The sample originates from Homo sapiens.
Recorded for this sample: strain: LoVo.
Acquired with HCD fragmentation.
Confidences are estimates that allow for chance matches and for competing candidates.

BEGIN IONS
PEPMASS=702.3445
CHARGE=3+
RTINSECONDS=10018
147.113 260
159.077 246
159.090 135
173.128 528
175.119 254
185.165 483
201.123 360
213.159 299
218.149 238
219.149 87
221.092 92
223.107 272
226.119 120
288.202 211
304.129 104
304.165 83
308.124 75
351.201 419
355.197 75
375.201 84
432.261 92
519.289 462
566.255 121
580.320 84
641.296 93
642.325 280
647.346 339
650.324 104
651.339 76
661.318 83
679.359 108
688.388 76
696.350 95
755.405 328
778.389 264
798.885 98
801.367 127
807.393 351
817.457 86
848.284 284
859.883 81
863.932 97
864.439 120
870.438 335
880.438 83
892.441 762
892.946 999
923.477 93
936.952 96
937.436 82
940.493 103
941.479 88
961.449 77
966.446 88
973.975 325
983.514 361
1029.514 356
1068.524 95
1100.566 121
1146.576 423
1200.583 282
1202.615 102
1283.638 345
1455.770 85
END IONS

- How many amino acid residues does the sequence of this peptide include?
  It has 19 residues.

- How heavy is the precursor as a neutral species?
  Using (m/z − 1.00728) × 3, the mass is 2104.012 Da.

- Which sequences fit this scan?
  ASYGLC(+57.02)GIHYIDAGYLGFK
Estimated confidence: very strong

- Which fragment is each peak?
  m/z 892.946: y16++ iso1
m/z 892.441: y16++
m/z 1146.576: y10
m/z 351.201: y3
m/z 983.514: y9
m/z 807.393: y14++
m/z 1283.638: y11
m/z 870.438: y8
m/z 755.405: y7
m/z 973.975: y17++
m/z 642.325: y11++
m/z 147.113: y1
m/z 159.077: b2
m/z 864.439: y15++ iso1
m/z 304.129: b3-H2O
m/z 798.885: y14-NH3++
m/z 863.932: y15++
m/z 696.350: precursor-H2O+++
m/z 308.124: SYG internal

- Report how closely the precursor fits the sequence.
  +1.4 ppm, based on a calculated m/z of 702.3435.

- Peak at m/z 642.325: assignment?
  The signal at m/z 642.325 corresponds to y11++, namely the last 11 residues (HYIDAGYLGFK), charge 2+.

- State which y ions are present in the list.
  y1, y3, y7, y8, y9, y10, y11, y14, y15, y16 and y17.